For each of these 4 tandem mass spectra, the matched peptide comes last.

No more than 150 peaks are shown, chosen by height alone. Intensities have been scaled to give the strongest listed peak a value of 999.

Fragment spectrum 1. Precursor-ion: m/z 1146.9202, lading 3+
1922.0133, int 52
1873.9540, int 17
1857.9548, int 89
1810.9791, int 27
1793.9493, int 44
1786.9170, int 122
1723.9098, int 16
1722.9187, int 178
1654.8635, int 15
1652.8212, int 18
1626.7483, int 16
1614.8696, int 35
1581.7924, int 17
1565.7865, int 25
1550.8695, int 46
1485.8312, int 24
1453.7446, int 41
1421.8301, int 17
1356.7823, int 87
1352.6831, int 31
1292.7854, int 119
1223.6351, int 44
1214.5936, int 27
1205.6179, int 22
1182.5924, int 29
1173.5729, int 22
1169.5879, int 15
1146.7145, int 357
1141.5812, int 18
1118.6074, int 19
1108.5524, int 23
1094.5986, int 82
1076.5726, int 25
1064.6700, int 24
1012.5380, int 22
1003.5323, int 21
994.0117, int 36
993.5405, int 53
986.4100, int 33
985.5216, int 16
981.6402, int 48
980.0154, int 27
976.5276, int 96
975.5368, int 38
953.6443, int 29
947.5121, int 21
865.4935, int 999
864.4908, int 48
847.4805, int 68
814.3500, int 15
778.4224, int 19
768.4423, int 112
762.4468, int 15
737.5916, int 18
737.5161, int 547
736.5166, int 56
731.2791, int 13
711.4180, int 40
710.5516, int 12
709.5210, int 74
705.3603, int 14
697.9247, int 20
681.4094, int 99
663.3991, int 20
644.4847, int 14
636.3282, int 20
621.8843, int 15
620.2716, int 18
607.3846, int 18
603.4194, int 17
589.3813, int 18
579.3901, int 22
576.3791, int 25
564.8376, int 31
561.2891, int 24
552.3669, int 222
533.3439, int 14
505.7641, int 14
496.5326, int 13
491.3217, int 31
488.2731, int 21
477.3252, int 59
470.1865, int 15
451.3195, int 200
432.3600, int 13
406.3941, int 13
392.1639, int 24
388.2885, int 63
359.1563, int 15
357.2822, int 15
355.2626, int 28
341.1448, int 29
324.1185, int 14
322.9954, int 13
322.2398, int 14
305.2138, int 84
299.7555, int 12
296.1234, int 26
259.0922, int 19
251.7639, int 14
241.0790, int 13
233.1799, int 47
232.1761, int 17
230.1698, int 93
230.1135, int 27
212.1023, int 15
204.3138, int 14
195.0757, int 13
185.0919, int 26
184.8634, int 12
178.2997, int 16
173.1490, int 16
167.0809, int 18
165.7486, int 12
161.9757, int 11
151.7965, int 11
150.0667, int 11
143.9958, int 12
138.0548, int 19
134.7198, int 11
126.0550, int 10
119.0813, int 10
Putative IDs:
1. (tmtpro)-K(tmtpro)PFM(ox)LDEEGDAQTEETQPSETK(tmtpro) (99%)
Taxon: Mus musculus | Residues whose order the peaks leave open: P2-F3, L5-D6, G9-D10, T16-Q17
Fragment annotation: 451.3195 y1, 552.3669 y2, 681.4094 y3, 768.4423 y4, 865.4935 y5, 1094.5986 y7, 1223.6351 y8, 1352.6831 y9, 1453.7446 y10, 1581.7924 y11, 1652.8212 y12, 737.5161 b1, 981.6402 b3, 491.3217 b3^2, 564.8376 b4^2, 1356.7823 b6, 1485.8312 b7, 1614.8696 b8, 1786.9170 b10, 1857.9548 b11, 1108.5524 b14^2, 663.3991 y3-18, 847.4805 y5-18, 975.5368 y6-18, 976.5276 y6-17, 488.2731 y6-18^2, 1064.6700 b4-64, 1292.7854 b6-64, 1421.8301 b7-64, 1550.8695 b8-64, 1654.8635 b9-17, 1722.9187 b10-64, 1793.9493 b11-64, 1922.0133 b12-64, 1214.5936 b16-18^2, 709.5210 a1, 953.6443 a3, 167.0809 int. PS-18, 185.0919 int. PS, 212.1023 int. QT-18, 230.1135 int. QT, 259.0922 int. EE, 341.1448 int. QTE-18, 359.1563 int. QTE, 392.1639 int. PFM(ox), 620.2716 int. PFM(ox)LD, 305.2138 intact tag, 1723.9098 b10-64+i

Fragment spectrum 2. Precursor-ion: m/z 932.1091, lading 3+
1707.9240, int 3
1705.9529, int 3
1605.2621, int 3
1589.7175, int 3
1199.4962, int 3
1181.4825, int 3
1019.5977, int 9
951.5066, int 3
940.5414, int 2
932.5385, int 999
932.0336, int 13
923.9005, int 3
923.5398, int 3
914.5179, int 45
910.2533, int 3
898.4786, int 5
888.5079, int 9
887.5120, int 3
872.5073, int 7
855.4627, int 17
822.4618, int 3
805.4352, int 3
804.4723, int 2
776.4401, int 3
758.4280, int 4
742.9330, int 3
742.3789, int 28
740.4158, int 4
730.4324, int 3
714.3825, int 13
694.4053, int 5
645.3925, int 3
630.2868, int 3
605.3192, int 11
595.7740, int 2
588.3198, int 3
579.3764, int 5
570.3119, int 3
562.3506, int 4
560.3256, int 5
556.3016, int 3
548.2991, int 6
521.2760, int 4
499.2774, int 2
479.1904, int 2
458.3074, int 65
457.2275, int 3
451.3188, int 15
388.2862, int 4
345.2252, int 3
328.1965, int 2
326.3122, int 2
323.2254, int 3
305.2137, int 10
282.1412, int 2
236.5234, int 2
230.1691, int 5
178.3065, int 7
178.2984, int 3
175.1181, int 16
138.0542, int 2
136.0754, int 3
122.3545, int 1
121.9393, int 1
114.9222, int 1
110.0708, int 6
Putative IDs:
1. [+304.2071]-QDGHLWC[+45.9877]STTSNYEQDQK[+304.2071] (90%)
Taxon: Mus musculus
Fragment annotation: 451.3188 y1, 579.3764 y2, 694.4053 y3, 822.4618 y4, 951.5066 y5, 548.2991 b2, 605.3192 b3, 742.3789 b4, 855.4627 b5, 521.2760 b6^2, 595.7740 b7^2, 562.3506 y2-17, 805.4352 y4-17, 630.2868 b8-18^2, 714.3825 a4, 110.0708 imm. H, 136.0754 imm. Y, 305.2137 intact tag

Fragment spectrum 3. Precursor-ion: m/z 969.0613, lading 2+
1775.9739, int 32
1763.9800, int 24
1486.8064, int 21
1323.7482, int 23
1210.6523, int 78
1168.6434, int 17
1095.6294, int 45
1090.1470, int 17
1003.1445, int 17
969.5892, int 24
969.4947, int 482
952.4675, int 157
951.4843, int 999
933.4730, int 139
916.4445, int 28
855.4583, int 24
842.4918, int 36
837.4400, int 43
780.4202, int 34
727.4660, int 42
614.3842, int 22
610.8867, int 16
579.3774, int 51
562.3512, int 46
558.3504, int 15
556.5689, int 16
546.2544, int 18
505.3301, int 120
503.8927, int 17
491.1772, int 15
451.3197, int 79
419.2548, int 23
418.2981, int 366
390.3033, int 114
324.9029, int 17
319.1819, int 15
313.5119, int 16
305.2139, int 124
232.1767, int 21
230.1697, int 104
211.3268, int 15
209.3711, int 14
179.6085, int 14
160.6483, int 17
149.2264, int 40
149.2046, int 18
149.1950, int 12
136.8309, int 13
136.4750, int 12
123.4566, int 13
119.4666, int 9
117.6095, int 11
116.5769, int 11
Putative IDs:
1. (tmtpro)-NEK(tmtpro)DDLYK(tmtpro) (90%)
Residues whose order the peaks leave open: E2-D4
Fragment annotation: 451.3197 y1, 614.3842 y2, 727.4660 y3, 842.4918 y4, 419.2548 b1, 1095.6294 b4, 1210.6523 b5, 1323.7482 b6, 1486.8064 b7, 305.2139 intact tag

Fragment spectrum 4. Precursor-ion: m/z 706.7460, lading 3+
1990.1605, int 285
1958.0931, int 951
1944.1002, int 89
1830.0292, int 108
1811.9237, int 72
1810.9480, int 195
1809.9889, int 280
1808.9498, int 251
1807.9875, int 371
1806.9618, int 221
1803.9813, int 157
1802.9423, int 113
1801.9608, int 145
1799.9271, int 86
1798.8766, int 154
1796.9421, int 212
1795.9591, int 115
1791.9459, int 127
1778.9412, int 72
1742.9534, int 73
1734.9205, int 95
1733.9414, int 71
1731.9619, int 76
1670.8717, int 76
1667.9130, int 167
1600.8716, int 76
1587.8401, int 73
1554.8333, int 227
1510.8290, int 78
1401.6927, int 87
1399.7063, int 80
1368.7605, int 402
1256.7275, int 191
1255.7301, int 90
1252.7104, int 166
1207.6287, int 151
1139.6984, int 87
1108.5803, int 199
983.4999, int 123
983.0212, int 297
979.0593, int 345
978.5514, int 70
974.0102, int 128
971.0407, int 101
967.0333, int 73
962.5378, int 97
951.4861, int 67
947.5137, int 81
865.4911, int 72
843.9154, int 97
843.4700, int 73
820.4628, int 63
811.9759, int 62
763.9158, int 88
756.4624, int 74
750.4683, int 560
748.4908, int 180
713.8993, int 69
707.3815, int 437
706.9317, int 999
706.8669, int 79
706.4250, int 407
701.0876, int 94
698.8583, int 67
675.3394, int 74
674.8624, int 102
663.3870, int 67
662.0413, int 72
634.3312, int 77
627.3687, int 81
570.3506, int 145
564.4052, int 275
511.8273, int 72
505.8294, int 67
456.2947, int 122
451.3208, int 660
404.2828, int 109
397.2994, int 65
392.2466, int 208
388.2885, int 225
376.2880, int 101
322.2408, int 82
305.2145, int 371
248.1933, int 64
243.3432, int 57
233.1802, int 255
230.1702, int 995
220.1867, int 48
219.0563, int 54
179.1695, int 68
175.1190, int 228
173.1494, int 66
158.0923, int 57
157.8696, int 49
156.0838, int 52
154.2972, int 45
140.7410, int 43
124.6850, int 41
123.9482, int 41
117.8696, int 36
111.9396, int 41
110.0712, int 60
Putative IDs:
1. (tmtpro)-SSK(tmtpro)VENDGELK(tmtpro) (99%)
Taxon: Mus musculus | Residues whose order the peaks leave open: S2-K3, G8-E9
Fragment annotation: 451.3208 y1, 564.4052 y2, 750.4683 y4, 865.4911 y5, 1108.5803 y7, 392.2466 b1, 456.2947 b3^2, 505.8294 b4^2, 1139.6984 b5, 570.3506 b5^2, 627.3687 b6^2, 1368.7605 b7, 1554.8333 b9, 1667.9130 b10, 305.2145 intact tag

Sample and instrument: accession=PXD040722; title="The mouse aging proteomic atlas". Origin (species): Mus musculus. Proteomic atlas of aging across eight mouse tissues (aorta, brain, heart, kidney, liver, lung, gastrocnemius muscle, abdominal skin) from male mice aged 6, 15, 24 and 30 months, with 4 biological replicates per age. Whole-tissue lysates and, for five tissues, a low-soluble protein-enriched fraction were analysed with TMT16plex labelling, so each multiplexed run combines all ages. Proteolysis: trypsin. Recorded on Orbitrap Fusion Lumos.